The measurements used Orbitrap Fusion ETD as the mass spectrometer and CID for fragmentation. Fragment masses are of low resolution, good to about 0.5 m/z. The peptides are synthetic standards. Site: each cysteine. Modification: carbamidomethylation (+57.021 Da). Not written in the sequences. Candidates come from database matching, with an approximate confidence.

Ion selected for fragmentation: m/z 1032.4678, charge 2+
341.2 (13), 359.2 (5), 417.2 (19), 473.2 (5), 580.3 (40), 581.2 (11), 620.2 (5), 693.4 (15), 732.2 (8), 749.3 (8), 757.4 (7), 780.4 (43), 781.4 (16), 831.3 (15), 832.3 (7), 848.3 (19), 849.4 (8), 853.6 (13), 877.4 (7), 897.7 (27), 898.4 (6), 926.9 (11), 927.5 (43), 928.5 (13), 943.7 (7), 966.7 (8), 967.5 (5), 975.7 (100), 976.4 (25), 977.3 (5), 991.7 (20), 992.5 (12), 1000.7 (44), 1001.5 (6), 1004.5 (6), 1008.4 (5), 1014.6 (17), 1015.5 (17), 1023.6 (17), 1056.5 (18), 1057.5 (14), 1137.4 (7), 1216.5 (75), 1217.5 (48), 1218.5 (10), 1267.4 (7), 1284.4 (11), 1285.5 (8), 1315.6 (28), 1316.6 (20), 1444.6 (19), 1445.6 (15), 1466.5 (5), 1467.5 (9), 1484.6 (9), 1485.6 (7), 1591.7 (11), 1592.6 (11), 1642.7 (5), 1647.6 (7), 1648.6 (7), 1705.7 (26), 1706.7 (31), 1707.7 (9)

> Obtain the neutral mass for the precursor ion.
A neutral mass of 2062.921 Da follows from (m/z − 1.00728) × 2.

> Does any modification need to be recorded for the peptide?
Yes. To be listed: oxidation on M5.

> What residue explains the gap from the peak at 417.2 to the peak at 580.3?
Delta = 163.1; match: tyrosine (Y) (residue mass 163.1).

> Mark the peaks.
417.2 → y3
580.3 → y4
693.4 → y5
780.4 → y6
927.5 → y7
1056.5 → y8
1216.5 → y9
1315.6 → y10
1444.6 → y11
1591.7 → y12
1705.7 → y13
853.6 → y13++
926.9 → y14++
975.7 → y15++
359.2 → b3
473.2 → b4
620.2 → b5
749.3 → b6
848.3 → b7
1008.4 → b8
1137.4 → b9
1284.4 → b10
1484.6 → b12
1647.6 → b13
341.2 → b3-H2O
732.2 → b6-NH3
831.3 → b7-NH3
1267.4 → b10-NH3
1466.5 → b12-H2O
1467.5 → b12-NH3
1023.6 → precursor-H2O++
581.2 → y4 isotope
781.4 → y6 isotope
832.3 → b7-NH3 isotope
849.4 → b7 isotope
928.5 → y7 isotope
1057.5 → y8 isotope
1217.5 → y9 isotope
1285.5 → b10 isotope
1316.6 → y10 isotope
1445.6 → y11 isotope
1485.6 → b12 isotope
1592.6 → y12 isotope
1648.6 → b13 isotope
1706.7 → y13 isotope

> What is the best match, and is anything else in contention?
NPFNM(+15.99)EVCEFSLYLER (very high)

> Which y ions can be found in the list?
y3, y4, y5, y6, y7, y8, y9, y10, y11, y12, y13, y14 and y15.